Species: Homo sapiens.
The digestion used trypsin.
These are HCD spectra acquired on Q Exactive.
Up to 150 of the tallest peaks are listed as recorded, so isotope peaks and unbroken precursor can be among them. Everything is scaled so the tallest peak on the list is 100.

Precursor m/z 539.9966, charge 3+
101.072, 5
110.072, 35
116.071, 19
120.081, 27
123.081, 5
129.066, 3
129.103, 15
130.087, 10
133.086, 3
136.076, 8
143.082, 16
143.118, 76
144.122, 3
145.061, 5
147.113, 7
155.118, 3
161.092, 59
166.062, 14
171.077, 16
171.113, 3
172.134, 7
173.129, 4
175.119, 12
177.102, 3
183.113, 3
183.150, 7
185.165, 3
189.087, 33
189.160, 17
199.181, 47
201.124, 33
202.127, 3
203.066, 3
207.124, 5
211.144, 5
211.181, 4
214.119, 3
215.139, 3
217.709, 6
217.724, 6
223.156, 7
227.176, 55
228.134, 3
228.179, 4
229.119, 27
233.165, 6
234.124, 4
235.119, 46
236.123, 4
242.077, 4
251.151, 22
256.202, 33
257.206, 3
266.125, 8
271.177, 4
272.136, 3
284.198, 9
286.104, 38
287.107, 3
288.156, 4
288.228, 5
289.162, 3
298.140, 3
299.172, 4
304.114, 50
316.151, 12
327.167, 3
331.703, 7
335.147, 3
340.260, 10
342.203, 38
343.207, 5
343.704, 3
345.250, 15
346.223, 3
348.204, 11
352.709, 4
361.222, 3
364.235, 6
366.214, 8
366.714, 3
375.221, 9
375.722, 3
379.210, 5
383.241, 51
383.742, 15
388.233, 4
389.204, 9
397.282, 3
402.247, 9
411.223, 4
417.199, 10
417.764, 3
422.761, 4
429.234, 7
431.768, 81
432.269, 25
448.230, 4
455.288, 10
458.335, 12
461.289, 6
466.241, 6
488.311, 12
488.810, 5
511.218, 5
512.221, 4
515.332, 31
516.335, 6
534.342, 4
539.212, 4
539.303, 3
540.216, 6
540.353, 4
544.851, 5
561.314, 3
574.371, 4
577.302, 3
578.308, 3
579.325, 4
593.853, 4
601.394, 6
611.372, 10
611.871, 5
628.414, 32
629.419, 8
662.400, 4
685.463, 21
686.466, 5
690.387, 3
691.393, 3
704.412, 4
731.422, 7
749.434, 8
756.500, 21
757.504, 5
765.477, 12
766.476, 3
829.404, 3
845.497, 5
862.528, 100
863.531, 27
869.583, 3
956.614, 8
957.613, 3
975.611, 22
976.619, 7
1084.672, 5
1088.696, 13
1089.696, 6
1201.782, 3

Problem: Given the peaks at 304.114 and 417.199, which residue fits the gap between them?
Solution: For a gap of 113.085, the match is leucine or isoleucine (L/I), with residue mass 113.084.

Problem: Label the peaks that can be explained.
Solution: 175.119 = y1, 402.247 = y3, 515.332 = y4, 628.414 = y5, 765.477 = y6, 383.241 = y6^2+, 862.528 = y7, 431.768 = y7^2+, 975.611 = y8, 488.311 = y8^2+, 1088.696 = y9, 544.851 = y9^2+, 1201.782 = y10, 601.394 = y10^2+, 189.087 = b2, 304.114 = b3, 417.199 = b4, 272.136 = y2-17, 845.497 = y7-17, 171.077 = b2-18, 286.104 = b3-18, 161.092 = a2, 389.204 = a4, 183.150 = int LP-28, 199.181 = int II-28, 201.124 = int DI-28, 203.066 = int SD, 207.124 = int PH-28, 211.144 = int LP, 223.156 = int HI-28, 227.176 = int II, 228.134 = int LN, 229.119 = int DI, 235.119 = int PH, 251.151 = int HI, 298.140 = int SDI-18, 316.151 = int SDI, 340.260 = int III, 342.203 = int DII, 348.204 = int LPH, 364.235 = int HII, 429.234 = int SDII, 455.288 = int DIII, 461.289 = int ILPH, 574.371 = int PHIIL, 110.072 = imm. H, 202.127 = int DI-28 isotope, 228.179 = int II isotope, 236.123 = int PH isotope, 287.107 = b3-18 isotope, 343.207 = int DII isotope, 383.742 = y6^2+ isotope, 432.269 = y7^2+ isotope, 488.810 = y8^2+ isotope, 516.335 = y4 isotope, 629.419 = y5 isotope, 766.476 = y6 isotope, 863.531 = y7 isotope, 976.619 = y8 isotope, 1089.696 = y9 isotope

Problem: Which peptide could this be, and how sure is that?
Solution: TSDIIILPHIILNR
Conf.: 99%
Lower-ranked matches: n/a

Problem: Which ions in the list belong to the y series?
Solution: y1, y3, y4, y5, y6, y7, y8, y9 and y10.